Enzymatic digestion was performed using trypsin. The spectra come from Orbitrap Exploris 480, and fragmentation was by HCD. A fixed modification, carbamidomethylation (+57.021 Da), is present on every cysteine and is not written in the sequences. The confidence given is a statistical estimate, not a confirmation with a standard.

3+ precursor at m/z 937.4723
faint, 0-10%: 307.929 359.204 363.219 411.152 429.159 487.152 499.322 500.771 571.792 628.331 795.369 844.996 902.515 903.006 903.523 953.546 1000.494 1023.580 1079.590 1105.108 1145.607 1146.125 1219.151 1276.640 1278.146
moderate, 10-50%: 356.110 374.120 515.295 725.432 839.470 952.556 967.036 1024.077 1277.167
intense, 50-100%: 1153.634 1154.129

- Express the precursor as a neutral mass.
  2809.395 Da, where the mass equals 3 times (m/z − 1.00728).

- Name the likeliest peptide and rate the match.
  1. EEDMPYLEDGRPVDIVLNPLGVPSR [0.99]

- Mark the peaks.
  356.110 b3-H2O | 359.204 y3 | 363.219 y7^2+ | 374.120 b3 | 487.152 b4-H2O | 515.295 y5 | 725.432 y7 | 839.470 y8 | 844.996 y16^2+ | 902.515 y17^2+ | 952.556 y9 | 967.036 y18^2+ | 1023.580 y19^2+ | 1024.077 y19^2+ iso1 | 1105.108 y20^2+ | 1153.634 y21^2+ | 1154.129 y21^2+ iso1 | 1219.151 y22^2+

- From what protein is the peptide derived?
  DNA-directed RNA polymerase subunit beta (rpoB, Q1D7U3), residues 1123 to 1147.

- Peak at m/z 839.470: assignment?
  m/z 839.470 is due to y8, that is, the last 8 residues (NPLGVPSR), charge 1+.

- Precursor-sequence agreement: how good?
  The computed m/z is 937.4725; the error is therefore -0.2 ppm.